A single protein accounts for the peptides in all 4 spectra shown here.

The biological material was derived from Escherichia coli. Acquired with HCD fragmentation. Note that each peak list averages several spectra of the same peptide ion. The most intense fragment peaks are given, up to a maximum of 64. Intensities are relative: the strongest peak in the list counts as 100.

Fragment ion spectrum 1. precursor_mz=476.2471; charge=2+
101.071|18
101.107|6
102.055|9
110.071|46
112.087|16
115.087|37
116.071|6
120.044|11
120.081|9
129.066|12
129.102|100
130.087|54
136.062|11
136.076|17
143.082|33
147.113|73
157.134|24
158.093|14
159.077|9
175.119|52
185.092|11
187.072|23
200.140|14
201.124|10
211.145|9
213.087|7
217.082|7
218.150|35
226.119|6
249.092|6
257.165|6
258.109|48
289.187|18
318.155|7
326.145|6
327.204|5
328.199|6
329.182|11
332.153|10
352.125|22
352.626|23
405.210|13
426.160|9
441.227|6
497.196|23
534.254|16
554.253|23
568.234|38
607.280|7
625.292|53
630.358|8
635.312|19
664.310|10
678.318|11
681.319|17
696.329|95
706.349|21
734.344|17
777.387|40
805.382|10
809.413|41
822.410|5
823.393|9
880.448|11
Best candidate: AALAAGGEAAK with a sodium ion in place of a proton (+21.982 Da); the site is not settled (very high)
Peak labels: 147.113 y1 | 218.150 y2 | 289.187 y3 | 554.253 y6 | 625.292 y7 | 696.329 y8 | 809.413 y9 | 405.210 y9^2 | 880.448 y10 | 143.082 b2 | 327.204 b4 | 734.344 b9 | 805.382 b10 | 129.102 y1-H2O | 130.087 y1-NH3 | 200.140 y2-H2O | 201.124 y2-NH3 | 607.280 y7-H2O | 678.318 y8-H2O | 115.087 a2 | 706.349 a9 | 777.387 a10 | 101.071 internal AG-CO | 129.066 internal AG | 101.107 imm. K

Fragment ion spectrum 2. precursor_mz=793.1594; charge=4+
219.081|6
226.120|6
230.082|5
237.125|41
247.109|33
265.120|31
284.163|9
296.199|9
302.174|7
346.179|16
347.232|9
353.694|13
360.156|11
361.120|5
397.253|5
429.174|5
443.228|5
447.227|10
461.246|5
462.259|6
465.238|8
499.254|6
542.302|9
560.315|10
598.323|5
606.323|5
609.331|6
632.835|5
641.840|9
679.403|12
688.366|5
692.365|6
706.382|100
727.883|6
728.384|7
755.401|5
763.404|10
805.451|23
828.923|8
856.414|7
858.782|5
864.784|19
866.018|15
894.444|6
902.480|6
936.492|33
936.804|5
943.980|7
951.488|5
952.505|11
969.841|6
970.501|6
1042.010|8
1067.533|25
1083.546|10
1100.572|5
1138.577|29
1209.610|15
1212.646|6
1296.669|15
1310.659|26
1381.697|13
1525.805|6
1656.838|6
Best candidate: YTVTLPDGTKVEELNKATAAMMVPFDSIK (very high)
Peak labels: 347.232 y3 | 462.259 y4 | 609.331 y5 | 706.382 y6 | 353.694 y6^2 | 805.451 y7 | 936.492 y8 | 1067.533 y9 | 1138.577 y10 | 1209.610 y11 | 1310.659 y12 | 1381.697 y13 | 755.401 y14^2 | 1296.669 y24^2 | 864.784 y24^3 | 902.480 y25^3 | 265.120 b2 | 465.238 b4 | 688.366 y6-H2O | 247.109 b2-H2O | 346.179 b3-H2O | 447.227 b4-H2O | 560.315 b5-H2O | 237.125 a2 | 284.163 internal TVT-H2O | 302.174 internal TVT | 360.156 internal PFD | 499.254 internal PDGTK | 598.323 internal PDGTKV

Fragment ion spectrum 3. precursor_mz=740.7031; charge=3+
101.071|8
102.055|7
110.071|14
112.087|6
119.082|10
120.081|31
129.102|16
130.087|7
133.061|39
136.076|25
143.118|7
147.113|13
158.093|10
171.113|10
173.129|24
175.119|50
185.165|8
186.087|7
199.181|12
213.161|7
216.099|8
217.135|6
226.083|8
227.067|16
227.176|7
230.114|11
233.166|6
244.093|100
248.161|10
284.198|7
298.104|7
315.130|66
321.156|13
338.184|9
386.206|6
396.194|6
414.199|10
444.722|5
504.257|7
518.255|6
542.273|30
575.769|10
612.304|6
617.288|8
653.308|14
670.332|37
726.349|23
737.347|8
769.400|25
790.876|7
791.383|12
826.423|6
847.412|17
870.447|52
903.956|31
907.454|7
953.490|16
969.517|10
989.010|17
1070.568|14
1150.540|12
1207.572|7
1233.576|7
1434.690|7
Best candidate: DQAVLIEPFDTVTVQGFYR with a sodium ion in place of a proton (+21.982 Da) (unlocalised) (very high)
Peak labels: 175.119 y1 | 338.184 y2 | 542.273 y4 | 670.332 y5 | 769.400 y6 | 870.447 y7 | 969.517 y8 | 1070.568 y9 | 790.876 y13^2 | 847.412 y14^2 | 903.956 y15^2 | 953.490 y16^2 | 989.010 y17^2 | 244.093 b2 | 315.130 b3 | 414.199 b4 | 1150.540 b10 | 158.093 y1-NH3 | 321.156 y2-NH3 | 653.308 y5-NH3 | 226.083 b2-H2O | 227.067 b2-NH3 | 298.104 b3-NH3 | 1233.576 b11-H2O | 1434.690 b13-NH3 | 216.099 a2 | 386.206 a4 | 143.118 internal AV-CO | 171.113 internal AV | 185.165 internal VL-CO | 186.087 internal QG | 199.181 internal LI-CO | 213.161 internal VL | 227.176 internal LI | 284.198 internal AVL | 101.071 imm. Q | 112.087 imm. R-NH3 | 120.081 imm. F | 136.076 imm. Y | 791.383 y13^2 iso1

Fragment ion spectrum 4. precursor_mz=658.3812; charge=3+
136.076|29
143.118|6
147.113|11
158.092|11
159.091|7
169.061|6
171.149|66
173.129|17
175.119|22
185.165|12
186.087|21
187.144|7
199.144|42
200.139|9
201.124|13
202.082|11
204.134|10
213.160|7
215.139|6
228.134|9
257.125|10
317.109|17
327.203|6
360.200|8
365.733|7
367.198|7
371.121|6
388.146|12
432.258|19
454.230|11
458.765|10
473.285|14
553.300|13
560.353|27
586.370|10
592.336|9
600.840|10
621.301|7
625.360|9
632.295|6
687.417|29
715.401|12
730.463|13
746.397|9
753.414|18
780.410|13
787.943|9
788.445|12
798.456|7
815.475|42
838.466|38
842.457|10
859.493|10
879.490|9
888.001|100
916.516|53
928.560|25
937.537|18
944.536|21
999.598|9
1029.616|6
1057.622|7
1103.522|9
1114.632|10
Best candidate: VVVTGRFNAIGEAVKAVSR (very high)
Peak labels: 175.119 y1 | 432.258 y4 | 560.353 y5 | 730.463 y7 | 365.733 y7^2 | 916.516 y9 | 458.765 y9^2 | 1029.616 y10 | 787.943 y15^2 | 838.466 y16^2 | 888.001 y17^2 | 592.336 y17^3 | 937.537 y18^2 | 625.360 y18^3 | 199.144 b2 | 944.536 b9 | 1057.622 b10 | 1114.632 b11 | 158.092 y1-NH3 | 879.490 y17-NH3^2 | 798.456 b16-NH3^2 | 171.149 a2 | 173.129 internal VT-CO | 186.087 internal NA | 200.139 internal KA | 201.124 internal VT | 788.445 y15^2 iso1

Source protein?
Protein YdgH (ydgH, P76177).

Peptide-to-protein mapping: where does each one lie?
VVVTGRFNAIGEAVKAVSR (40-58), DQAVLIEPFDTVTVQGFYR (113-131), AALAAGGEAAK (197-207), YTVTLPDGTKVEELNKATAAMMVPFDSIK (238-266).

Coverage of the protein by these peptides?
78/314 residues (25%).